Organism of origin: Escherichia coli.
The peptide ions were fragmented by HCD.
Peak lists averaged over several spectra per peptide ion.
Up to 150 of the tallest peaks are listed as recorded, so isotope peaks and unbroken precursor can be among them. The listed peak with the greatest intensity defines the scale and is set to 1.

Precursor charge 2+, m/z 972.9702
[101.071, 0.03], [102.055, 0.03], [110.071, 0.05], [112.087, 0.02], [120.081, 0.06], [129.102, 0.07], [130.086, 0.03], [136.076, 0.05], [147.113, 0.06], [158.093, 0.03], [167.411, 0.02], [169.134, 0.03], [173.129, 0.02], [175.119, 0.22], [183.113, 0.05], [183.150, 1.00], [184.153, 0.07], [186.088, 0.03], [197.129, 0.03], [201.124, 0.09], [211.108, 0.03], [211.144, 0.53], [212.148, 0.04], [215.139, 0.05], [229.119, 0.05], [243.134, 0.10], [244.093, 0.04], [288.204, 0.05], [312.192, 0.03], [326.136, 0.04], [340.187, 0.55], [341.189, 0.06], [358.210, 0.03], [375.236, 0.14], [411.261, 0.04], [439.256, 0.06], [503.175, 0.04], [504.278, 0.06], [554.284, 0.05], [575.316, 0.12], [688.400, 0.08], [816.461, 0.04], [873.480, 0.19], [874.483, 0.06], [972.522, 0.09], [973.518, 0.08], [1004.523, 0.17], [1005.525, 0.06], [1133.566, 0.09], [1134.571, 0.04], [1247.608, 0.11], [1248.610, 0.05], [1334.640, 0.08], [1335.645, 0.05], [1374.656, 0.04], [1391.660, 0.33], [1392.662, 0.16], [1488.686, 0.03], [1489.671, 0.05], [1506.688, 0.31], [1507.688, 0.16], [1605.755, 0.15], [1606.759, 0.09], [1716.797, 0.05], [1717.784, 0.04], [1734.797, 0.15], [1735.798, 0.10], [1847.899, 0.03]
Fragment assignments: [(183.150, "a2+"), (340.187, "b3+"), (211.144, "b2+"), (1391.660, "y13+"), (1506.688, "y14+"), (175.119, "y1+"), (873.480, "y8+"), (1004.523, "y9+"), (1392.662, "y13+ M+1"), (1507.688, "y14+ M+1"), (1734.797, "y16+"), (1605.755, "y15+"), (375.236, "y3+"), (575.316, "y5+"), (1247.608, "y11+"), (1735.798, "y16+ M+1"), (243.134, "internal IE"), (1606.759, "y15+ M+1"), (201.124, "internal SL"), (1133.566, "y10+"), (688.400, "y6+"), (1334.640, "y12+"), (184.153, "a2+ M+1"), (439.256, "b4+"), (504.278, "y4+"), (1005.525, "y9+ M+1"), (874.483, "y8+ M+1"), (341.189, "b3+ M+1"), (215.139, "internal IE-CO"), (1248.610, "y11+ M+1"), (1489.671, "y14-NH3+"), (554.284, "b5+"), (183.113, "internal SL-H2O"), (1716.797, "y16-H2O+"), (229.119, "internal EV"), (288.204, "y2+"), (1335.645, "y12+ M+1"), (1717.784, "y16-H2O+ M+1"), (212.148, "b2+ M+1"), (244.093, "internal NE"), (1134.571, "y10+ M+1"), (411.261, "a4+"), (816.461, "y7+"), (312.192, "a3+"), (211.108, "internal EV-H2O"), (1488.686, "y14-H2O+"), (102.055, "imm(E)"), (158.093, "y1-NH3+"), (1847.899, "y17+"), (186.088, "internal GQ"), (101.071, "imm(Q)"), (358.210, "y3-NH3+"), (173.129, "internal SL-CO"), (112.087, "imm(R-NH3)")]
First choice: PIEVDGSNEMGQLAESLR - almost certain, 99%
Formula: C80H133N23O31S; Explained intensity: 90%; Backbone bonds with an ion: 17 of 17; Species: Escherichia coli; Order not shown by the fragments: none